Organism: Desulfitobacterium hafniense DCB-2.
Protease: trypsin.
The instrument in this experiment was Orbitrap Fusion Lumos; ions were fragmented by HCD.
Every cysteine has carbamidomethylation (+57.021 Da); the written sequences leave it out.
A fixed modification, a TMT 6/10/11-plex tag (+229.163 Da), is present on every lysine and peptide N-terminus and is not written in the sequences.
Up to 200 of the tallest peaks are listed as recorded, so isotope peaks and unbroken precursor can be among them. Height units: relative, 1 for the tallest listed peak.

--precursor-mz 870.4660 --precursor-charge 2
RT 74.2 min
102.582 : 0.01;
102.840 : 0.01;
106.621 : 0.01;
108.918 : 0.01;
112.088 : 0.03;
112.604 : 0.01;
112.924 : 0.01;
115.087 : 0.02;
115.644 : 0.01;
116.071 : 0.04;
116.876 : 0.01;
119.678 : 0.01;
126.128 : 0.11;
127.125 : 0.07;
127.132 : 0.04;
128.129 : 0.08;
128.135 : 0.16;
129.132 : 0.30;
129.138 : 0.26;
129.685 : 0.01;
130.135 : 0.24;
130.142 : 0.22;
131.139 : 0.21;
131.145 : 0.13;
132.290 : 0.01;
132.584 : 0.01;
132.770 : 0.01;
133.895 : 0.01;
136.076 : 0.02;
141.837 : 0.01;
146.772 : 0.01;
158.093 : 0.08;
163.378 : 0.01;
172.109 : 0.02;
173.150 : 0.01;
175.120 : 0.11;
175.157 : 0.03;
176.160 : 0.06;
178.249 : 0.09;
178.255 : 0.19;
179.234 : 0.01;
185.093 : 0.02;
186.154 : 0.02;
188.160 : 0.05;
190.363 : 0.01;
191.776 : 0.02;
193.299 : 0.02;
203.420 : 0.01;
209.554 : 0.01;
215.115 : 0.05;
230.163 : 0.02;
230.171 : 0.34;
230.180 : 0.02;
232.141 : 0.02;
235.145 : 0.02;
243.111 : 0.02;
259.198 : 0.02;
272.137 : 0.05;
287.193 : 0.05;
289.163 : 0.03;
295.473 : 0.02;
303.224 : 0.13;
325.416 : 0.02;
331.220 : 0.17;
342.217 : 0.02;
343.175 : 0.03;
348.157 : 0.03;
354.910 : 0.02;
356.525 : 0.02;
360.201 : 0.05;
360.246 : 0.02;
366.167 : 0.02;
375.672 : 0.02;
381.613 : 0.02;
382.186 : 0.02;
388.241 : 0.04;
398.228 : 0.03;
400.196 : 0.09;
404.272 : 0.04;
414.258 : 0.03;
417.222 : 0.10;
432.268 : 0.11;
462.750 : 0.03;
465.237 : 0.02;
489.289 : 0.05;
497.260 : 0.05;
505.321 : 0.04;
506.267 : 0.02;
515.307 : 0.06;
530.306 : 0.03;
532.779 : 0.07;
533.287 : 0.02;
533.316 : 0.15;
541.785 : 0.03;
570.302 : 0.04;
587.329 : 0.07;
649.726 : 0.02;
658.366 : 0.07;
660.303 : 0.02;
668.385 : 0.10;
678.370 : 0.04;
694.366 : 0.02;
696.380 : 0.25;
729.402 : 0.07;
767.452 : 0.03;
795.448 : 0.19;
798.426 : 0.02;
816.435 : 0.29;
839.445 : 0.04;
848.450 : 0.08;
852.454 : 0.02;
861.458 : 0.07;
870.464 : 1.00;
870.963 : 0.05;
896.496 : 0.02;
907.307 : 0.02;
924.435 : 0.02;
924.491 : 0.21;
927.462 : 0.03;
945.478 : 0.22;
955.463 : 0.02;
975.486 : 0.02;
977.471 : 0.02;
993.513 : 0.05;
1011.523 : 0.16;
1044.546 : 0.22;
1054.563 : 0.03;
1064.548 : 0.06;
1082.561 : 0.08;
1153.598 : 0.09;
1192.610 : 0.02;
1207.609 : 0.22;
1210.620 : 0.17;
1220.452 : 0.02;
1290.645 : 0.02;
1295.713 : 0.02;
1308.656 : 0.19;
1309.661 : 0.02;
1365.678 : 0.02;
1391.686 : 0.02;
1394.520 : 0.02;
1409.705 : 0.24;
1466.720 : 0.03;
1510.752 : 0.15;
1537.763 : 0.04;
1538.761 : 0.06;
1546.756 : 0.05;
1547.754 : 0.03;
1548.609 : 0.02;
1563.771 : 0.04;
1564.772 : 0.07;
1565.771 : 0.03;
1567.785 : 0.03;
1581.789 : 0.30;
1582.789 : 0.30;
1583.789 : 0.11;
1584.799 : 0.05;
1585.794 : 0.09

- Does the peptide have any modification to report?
  Negative.

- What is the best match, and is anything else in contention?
  TTTYVESAAGIGAGGR
Confidence: firm, 99%
Lower-ranked matches: n/a

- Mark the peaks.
  870.46 precursor^2+; 230.17 whole tag; 129.13 reporter; 816.44 y10; 129.14 reporter; 696.38 b4; 1409.71 y15; 130.14 reporter; 1207.61 y13; 1044.55 y12; 945.48 y11; 130.14 reporter; 131.14 reporter; 924.49 b6; 1308.66 y14; 795.45 b5; 1210.62 b10; 331.22 b1; 1011.52 b7; 128.14 reporter; 533.32 b3; 303.22 a1; 131.15 reporter; 126.13 reporter; 175.12 y1; 432.27 b2; 417.22 y5; 668.39 a4; 1153.60 b9; 400.20 y5-NH3; 1082.56 b8; 158.09 y1-NH3; 128.13 reporter; 658.37 y8; 861.46 precursor-H2O^2+; 587.33 y7; 127.13 reporter; 729.40 y9; 1064.55 b8-H2O; 515.31 b3-H2O; 993.51 b7-H2O; 870.96 precursor^2+ isotope; 215.12 y2-NH3; 272.14 y3-NH3; 360.20 y4; 678.37 b4-H2O; 127.13 reporter; 505.32 a3; 404.27 a2; 570.30 y7-NH3; 530.31 y6; 414.26 b2-H2O; 767.45 a5; 289.16 y3; 348.16 int. TTY-H2O; 927.46 y11-H2O; 1054.56 a8; 112.09 immonium R-NH3; 343.18 y4-NH3; 1391.69 y15-H2O; 896.50 a6; 136.08 immonium Y; 1309.66 y14 isotope; 1192.61 b10-H2O; 1290.65 y14-H2O; 366.17 int. TTY; 465.24 int. TTYV; 232.14 y2; 798.43 y10-H2O; 243.11 int. GAGG